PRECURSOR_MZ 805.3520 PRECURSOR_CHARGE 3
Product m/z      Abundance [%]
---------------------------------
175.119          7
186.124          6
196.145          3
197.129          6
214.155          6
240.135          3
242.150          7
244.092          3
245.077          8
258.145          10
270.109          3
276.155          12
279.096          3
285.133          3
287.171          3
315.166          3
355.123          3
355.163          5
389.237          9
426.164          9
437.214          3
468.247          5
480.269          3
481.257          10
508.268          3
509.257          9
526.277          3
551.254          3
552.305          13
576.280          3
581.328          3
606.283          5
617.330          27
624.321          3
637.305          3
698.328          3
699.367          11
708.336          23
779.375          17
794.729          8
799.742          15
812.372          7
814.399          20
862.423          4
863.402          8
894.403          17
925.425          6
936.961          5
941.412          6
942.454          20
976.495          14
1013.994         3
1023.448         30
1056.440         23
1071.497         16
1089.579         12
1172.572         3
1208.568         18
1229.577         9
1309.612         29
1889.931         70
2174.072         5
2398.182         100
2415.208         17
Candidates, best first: {"LGEHNFNEDEGTEQDFYIEK": 0.99}
Modified residues: none
Formula: C105H148N26O40
Theoretical neutral mass: 2413.0346 Da
Precursor error: -0.2 ppm
Bonds covered: 14 of 19
Species: Nematostella vectensis
Observed mass: 2413.034 Da
Order taken from the database: L1-H4, G11-T12, E19-K20
Assignments:
* 276.155 = y2
* 389.237 = y3
* 552.305 = y4
* 699.367 = y5
* 814.399 = y6
* 942.454 = y7
* 1071.497 = y8
* 1229.577 = y10
* 437.214 = b4
* 551.254 = b5
* 698.328 = b6
* 812.372 = b7
* 941.412 = b8
* 1056.440 = b9
* 258.145 = y2-H2O
* 925.425 = y7-NH3
* 606.283 = y10-H2O(2+)
* 426.164 = int(DFY)

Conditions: Sample from Nematostella vectensis. The digestion used trypsin. The instrument was Q Exactive. Multiply charged fragments may be listed at their singly charged m/z, since the data were charge-deconvoluted.